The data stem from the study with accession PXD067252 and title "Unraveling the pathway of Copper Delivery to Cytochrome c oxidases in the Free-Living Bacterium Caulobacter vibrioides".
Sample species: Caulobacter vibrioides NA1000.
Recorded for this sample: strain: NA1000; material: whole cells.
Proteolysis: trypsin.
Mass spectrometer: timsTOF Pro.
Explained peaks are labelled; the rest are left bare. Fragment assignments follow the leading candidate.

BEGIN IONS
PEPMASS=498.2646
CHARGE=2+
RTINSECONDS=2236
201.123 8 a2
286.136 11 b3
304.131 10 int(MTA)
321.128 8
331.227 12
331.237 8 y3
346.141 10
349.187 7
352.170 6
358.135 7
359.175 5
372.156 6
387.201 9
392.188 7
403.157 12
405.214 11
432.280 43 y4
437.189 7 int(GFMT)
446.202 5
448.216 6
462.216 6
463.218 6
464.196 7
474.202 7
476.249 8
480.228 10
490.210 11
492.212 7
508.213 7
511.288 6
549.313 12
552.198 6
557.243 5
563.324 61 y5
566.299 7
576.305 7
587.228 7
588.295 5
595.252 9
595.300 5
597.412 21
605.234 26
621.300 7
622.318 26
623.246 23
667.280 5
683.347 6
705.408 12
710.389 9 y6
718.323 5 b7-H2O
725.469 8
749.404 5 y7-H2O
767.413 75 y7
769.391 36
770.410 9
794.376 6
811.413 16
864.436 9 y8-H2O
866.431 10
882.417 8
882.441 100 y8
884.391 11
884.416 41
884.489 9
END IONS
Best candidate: LDGFMTALK (very high, 99%)
PTMs: none
Molecular formula: C45H74N10O13S
Monoisotopic mass: 994.5158 Da
Precursor mass error: -1.1 ppm
Intensity explained: 40%
Bonds covered: 6 of 8
Organism: Caulobacter vibrioides
Precursor neutral mass: 994.515 Da